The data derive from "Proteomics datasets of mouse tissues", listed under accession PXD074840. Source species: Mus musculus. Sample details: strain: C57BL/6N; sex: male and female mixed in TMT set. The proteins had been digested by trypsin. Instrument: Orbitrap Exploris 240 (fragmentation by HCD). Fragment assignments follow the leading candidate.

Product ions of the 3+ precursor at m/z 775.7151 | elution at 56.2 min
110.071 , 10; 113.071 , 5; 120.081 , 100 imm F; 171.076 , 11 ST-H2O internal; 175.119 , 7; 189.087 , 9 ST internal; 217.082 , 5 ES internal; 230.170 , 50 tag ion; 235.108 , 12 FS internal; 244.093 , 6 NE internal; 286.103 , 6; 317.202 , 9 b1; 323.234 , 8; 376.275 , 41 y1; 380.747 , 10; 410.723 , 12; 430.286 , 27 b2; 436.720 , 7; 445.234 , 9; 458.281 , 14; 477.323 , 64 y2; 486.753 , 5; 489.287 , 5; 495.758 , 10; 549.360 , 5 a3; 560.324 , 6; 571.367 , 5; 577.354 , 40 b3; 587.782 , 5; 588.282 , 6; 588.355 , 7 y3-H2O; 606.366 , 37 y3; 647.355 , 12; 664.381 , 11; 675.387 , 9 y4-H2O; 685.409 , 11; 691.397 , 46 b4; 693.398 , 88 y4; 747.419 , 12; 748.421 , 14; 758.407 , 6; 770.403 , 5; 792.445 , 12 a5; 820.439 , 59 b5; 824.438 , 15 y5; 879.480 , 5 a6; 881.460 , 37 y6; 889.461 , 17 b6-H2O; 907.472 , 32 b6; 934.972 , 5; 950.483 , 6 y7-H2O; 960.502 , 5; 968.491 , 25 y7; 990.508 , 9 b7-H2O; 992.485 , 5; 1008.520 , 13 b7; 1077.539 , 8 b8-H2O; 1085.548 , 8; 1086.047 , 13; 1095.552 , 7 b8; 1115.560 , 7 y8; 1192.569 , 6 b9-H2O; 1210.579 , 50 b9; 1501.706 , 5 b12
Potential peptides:
1. [TMT6plex]-SLFNESTSDFSGMSETK[TMT6plex] | 0.99
Modifications: a TMT 6/10/11-plex tag on the N-terminus and a TMT 6/10/11-plex tag on K17; Chemical formula: C94[13C]8H159N21[15N]2O36S; Monoisotopic mass: 2324.1248 Da; Error: -0.6 ppm; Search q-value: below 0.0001; Species: Mus musculus; Neutral mass: 2324.123 Da